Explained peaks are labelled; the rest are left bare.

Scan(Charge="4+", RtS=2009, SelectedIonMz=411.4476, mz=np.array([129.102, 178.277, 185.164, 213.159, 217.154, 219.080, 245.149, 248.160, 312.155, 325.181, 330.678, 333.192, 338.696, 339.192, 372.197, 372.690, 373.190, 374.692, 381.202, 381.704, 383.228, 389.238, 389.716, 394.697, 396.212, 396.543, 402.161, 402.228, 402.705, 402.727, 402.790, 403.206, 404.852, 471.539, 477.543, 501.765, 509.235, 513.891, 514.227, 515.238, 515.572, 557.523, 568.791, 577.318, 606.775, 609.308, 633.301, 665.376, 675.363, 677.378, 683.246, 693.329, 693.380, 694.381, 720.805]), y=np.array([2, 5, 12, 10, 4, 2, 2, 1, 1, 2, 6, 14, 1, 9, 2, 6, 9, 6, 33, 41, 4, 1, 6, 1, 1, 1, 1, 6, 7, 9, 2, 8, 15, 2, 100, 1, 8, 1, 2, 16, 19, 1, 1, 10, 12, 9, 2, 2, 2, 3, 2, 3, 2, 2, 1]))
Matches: unknown
Neutral mass: 1641.761 Da

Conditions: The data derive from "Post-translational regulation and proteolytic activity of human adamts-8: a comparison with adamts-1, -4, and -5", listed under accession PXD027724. In terms of species, the sample is from Homo sapiens. In vitro digests were reduced, alkylated and trypsin-digested in urea, then desalted on C18 Sep-Pak. Analysed by nano-LC C18 90-min gradient on an Orbitrap Fusion Lumos with data-dependent CID ion-trap MS/MS, label-free. Conditions of this sample: material: recombinant osteopontin in vitro digest; treatment: ADAMTS8 digestion. Proteins were cut into peptides with trypsin. Data were collected with CID fragmentation on Orbitrap Fusion Lumos.